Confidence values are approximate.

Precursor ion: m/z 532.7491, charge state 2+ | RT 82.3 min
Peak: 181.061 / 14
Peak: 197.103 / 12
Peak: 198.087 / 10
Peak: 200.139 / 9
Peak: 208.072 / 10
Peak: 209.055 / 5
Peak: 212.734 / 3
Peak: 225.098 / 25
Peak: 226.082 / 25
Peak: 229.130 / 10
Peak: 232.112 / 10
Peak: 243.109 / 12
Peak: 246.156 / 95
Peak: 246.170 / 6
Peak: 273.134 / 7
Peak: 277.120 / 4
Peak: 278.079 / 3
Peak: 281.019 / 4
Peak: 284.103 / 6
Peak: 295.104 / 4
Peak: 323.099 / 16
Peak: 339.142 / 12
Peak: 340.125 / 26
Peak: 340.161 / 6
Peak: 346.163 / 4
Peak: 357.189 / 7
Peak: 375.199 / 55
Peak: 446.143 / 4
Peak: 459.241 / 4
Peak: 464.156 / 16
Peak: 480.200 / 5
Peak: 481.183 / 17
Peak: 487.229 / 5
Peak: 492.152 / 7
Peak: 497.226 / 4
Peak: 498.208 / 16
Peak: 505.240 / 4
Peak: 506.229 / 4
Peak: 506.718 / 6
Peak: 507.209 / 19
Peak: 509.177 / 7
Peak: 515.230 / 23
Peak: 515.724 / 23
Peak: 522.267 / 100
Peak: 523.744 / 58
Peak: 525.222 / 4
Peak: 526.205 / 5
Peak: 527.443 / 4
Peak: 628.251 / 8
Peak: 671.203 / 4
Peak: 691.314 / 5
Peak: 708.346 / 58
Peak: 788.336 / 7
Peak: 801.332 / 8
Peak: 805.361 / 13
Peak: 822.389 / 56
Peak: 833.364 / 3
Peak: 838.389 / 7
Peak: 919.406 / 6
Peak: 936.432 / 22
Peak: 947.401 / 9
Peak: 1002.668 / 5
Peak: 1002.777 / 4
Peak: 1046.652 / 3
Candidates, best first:
  QNNWFEAR - very high, 99%
Mods: none | Formula: C47H65N15O14 | Theoretical neutral mass: 1063.4835 Da | Precursor mass error: +0.1 ppm | Backbone bonds with an ion: 6 of 7 | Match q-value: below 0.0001 | Organism: Chlorobaculum tepidum | Measured neutral mass: 1063.484 Da | Order taken from the database: A7-R8
Ion assignments:
Peak: 181.061 / 14 n/a
Peak: 197.103 / 12 n/a
Peak: 198.087 / 10 n/a
Peak: 200.139 / 9 n/a
Peak: 208.072 / 10 n/a
Peak: 209.055 / 5 n/a
Peak: 212.734 / 3 n/a
Peak: 225.098 / 25 b2-H2O+
Peak: 226.082 / 25 b2-NH3+
Peak: 229.130 / 10 y2-NH3+
Peak: 232.112 / 10 n/a
Peak: 243.109 / 12 b2+
Peak: 246.156 / 95 y2+
Peak: 246.170 / 6 n/a
Peak: 273.134 / 7 n/a
Peak: 277.120 / 4 internal FE
Peak: 278.079 / 3 n/a
Peak: 281.019 / 4 n/a
Peak: 284.103 / 6 n/a
Peak: 295.104 / 4 n/a
Peak: 323.099 / 16 n/a
Peak: 339.142 / 12 b3-H2O+
Peak: 340.125 / 26 b3-NH3+
Peak: 340.161 / 6 n/a
Peak: 346.163 / 4 y5-NH3++
Peak: 357.189 / 7 y3-H2O+
Peak: 375.199 / 55 y3+
Peak: 446.143 / 4 n/a
Peak: 459.241 / 4 n/a
Peak: 464.156 / 16 n/a
Peak: 480.200 / 5 n/a
Peak: 481.183 / 17 n/a
Peak: 487.229 / 5 n/a
Peak: 492.152 / 7 n/a
Peak: 497.226 / 4 n/a
Peak: 498.208 / 16 n/a
Peak: 505.240 / 4 y4-NH3+
Peak: 506.229 / 4 n/a
Peak: 506.718 / 6 n/a
Peak: 507.209 / 19 n/a
Peak: 509.177 / 7 n/a
Peak: 515.230 / 23 n/a
Peak: 515.724 / 23 n/a
Peak: 522.267 / 100 y4+
Peak: 523.744 / 58 parent-H2O++
Peak: 525.222 / 4 b4-H2O+
Peak: 526.205 / 5 b4-NH3+
Peak: 527.443 / 4 n/a
Peak: 628.251 / 8 n/a
Peak: 671.203 / 4 n/a
Peak: 691.314 / 5 y5-NH3+
Peak: 708.346 / 58 y5+
Peak: 788.336 / 7 n/a
Peak: 801.332 / 8 b6-H2O+
Peak: 805.361 / 13 y6-NH3+
Peak: 822.389 / 56 y6+
Peak: 833.364 / 3 n/a
Peak: 838.389 / 7 n/a
Peak: 919.406 / 6 y7-NH3+
Peak: 936.432 / 22 y7+
Peak: 947.401 / 9 n/a
Peak: 1002.668 / 5 n/a
Peak: 1002.777 / 4 n/a
Peak: 1046.652 / 3 n/a

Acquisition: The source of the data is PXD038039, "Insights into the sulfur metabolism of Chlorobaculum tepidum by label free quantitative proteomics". The specimen is from Chlorobaculum tepidum TLS. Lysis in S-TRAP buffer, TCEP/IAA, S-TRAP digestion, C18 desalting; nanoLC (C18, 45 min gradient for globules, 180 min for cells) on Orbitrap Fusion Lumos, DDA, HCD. Sample conditions: material: whole cell lysate; time: 40 hours post incubation. Enzyme used for proteolysis: trypsin. The fragments were produced by HCD.